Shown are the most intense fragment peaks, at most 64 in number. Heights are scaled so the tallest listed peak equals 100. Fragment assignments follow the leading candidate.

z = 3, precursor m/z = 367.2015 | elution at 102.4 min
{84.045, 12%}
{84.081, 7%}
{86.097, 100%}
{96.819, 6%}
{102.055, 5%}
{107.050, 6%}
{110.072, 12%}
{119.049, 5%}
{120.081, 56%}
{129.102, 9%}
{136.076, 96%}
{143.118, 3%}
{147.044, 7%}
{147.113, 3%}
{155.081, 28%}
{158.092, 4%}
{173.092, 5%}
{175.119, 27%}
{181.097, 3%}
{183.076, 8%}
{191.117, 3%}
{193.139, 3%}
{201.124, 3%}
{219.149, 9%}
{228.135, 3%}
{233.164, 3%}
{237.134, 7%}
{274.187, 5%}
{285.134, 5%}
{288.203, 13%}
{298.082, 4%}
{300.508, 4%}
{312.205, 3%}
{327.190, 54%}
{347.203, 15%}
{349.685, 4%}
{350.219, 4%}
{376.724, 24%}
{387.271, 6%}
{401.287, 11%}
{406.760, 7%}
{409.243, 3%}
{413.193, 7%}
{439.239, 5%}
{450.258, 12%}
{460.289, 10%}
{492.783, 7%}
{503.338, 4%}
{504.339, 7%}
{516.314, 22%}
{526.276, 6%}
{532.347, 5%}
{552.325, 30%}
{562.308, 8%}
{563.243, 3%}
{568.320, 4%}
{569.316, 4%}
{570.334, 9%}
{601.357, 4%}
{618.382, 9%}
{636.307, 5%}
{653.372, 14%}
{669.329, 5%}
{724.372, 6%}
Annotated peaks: 175.119: y1+, 274.187: y2+, 387.271: y3+, 516.314: y4+, 653.372: y5+, 327.190: y5++, 376.724: y6++, 450.258: y7++, 300.508: y7+++, 158.092: y1-NH3+, 183.076: b2-H2O+, 102.055: a1+, 173.092: a2+, 237.134: int(VH), 84.045: immonium E-H2O, 86.097: immonium L/I, 110.072: immonium H, 120.081: immonium F
Plausible peptides:
  EAFVHELVR [near certain]
Mods: none | Formula: C50H78N14O14

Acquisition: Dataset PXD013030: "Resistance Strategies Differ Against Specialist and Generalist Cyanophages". The sample: organism: Synechococcus; treatment: uninfected. Digest: trypsin. Mass spectrometer: Q Exactive. Fragmentation method: HCD.